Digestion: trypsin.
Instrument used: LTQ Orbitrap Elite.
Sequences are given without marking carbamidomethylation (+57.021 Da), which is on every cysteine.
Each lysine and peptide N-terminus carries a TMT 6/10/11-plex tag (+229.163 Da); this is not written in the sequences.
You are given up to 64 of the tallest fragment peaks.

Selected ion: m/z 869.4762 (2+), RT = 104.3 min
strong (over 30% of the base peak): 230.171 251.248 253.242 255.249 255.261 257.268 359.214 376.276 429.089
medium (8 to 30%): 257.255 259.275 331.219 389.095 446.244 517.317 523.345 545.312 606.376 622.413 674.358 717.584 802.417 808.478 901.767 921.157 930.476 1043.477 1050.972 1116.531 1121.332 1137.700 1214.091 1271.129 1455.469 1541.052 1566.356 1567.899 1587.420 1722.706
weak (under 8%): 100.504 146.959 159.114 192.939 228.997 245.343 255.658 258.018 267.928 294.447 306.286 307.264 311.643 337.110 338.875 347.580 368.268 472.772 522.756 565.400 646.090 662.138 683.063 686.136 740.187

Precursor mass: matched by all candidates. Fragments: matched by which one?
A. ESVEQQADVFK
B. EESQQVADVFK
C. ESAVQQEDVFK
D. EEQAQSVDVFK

It is A, ESVEQQADVFK. Compare the matched b and y ions: 11 for A, 7 for B, 6 for C and 5 for D.

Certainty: 0.99
Fragment matches: intact tag 230.171 | a1 331.219 | b1 359.214 | y1 376.276 | b2 446.244 | a3 517.317 | y2 523.345 | b3 545.312 | y3 622.413 | b4 674.358 | b5 802.417 | y5 808.478 | b6 930.476 | b8 1116.531